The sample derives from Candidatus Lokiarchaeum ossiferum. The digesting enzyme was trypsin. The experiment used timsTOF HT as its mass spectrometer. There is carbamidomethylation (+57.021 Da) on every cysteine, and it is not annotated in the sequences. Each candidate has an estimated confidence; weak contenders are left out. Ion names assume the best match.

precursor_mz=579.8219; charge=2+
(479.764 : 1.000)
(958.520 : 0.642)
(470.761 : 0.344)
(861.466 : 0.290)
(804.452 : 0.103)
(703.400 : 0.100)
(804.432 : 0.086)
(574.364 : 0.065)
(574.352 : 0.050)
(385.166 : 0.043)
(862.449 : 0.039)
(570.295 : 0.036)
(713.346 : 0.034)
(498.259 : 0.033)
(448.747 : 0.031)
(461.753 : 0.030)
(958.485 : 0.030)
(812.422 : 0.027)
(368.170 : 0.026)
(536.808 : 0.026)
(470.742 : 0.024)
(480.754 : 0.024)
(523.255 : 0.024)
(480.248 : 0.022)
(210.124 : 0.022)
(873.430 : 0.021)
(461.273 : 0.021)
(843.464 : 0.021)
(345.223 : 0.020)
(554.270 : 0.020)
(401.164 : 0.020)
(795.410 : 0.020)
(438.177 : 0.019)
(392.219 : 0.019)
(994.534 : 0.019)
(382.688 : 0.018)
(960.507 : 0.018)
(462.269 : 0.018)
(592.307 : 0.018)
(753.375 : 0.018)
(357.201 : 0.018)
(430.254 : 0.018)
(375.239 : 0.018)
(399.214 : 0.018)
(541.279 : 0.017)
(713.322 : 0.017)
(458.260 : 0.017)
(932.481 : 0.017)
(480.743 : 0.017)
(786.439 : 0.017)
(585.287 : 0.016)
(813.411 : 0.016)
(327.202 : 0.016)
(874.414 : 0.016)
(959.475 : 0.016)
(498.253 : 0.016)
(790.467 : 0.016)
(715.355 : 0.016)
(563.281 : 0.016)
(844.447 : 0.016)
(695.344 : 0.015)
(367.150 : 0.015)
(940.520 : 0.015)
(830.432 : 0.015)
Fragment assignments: 461.273 = y4, 574.352 = y5, 703.400 = y6, 804.452 = y7, 861.466 = y8, 958.520 = y9, 479.764 = y9 2+, 585.287 = b6, 786.439 = y7-H2O, 843.464 = y8-H2O, 844.447 = y8-NH3, 940.520 = y9-H2O, 470.761 = y9-H2O 2+, 498.259 = PGTEL internal
Plausible peptides:
1. SLPGTELSQVK (prob. 99%)
Formula: C50H87N13O18 | Calculated monoisotopic mass: 1157.6292 Da | Explained intensity: 70% | Bond coverage: 6 of 10 | Protein: Glycine cleavage system H protein (NEF87_003579, A0ABY6HXX6) | Residues: 56-66